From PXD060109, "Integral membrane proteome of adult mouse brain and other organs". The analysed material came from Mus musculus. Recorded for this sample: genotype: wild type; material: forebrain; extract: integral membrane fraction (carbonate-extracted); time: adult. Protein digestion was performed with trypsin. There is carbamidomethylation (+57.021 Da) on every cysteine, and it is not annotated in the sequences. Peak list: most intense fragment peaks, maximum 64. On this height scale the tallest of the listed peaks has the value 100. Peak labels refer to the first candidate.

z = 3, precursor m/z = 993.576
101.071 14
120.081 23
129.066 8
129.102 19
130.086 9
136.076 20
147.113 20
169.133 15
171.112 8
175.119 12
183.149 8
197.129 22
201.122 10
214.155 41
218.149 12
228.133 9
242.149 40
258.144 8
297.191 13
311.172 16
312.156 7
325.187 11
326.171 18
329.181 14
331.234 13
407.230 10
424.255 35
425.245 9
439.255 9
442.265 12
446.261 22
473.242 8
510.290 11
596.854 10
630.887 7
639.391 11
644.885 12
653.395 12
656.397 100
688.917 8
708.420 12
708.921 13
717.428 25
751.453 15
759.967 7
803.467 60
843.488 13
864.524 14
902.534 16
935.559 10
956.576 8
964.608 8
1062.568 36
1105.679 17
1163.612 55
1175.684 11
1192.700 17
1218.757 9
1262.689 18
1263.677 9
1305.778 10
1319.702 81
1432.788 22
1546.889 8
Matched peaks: y1 +K at 147.11, y2 +A at 218.15, y3 +L at 331.23, y4 +D at 446.26, y6 +PI at 656.40, y7 +F at 803.47, y8 +V at 902.53, y9 +C at 1062.57, y10 +T at 1163.61, y11 +V at 1262.69, y12 +G at 1319.70, y13 +I at 1432.79, b2 +QI at 242.15, b3 +S at 329.18, b4 +L at 442.27, b9 at 964.61, b12 +NGG at 1192.70, b12++ at 596.85, b13 +I at 1305.78, b13++ at 653.40, b14++ +A at 688.92, b15++ +G at 717.43, y1-H2O at 129.10, y1-NH3 at 130.09, y2-NH3 at 201.12, b3-H2O at 311.17, b3-NH3 at 312.16, b4-H2O at 424.26, b4-NH3 at 425.25, b12-NH3 at 1175.68, b13-NH3++ at 644.89, b15-H2O++ at 708.42, b15-NH3++ at 708.92, a1 at 101.07, a2 at 214.16, AG internal at 129.07, GI internal at 171.11, IN internal at 228.13, GVT internal at 258.14, PAK internal at 297.19, PID internal at 326.17, PIDL internal at 439.26, FPID internal at 473.24, PIDLA internal at 510.29, imm F at 120.08
Best hit: QISLPAKLINGGIAGLIGVTCVFPIDLAK - 0.99
PTMs: only the fixed ones
Share of listed intensity explained: 81%
From protein: Mitochondrial glutamate carrier 1 (Slc25a22, Q9D6M3)
Position in protein: 5-33
Species: Mus musculus
Precursor neutral mass: 2977.706 Da
Residues the ladder does not order: Q1-I2, P5-I9, N10-G12, P24-I25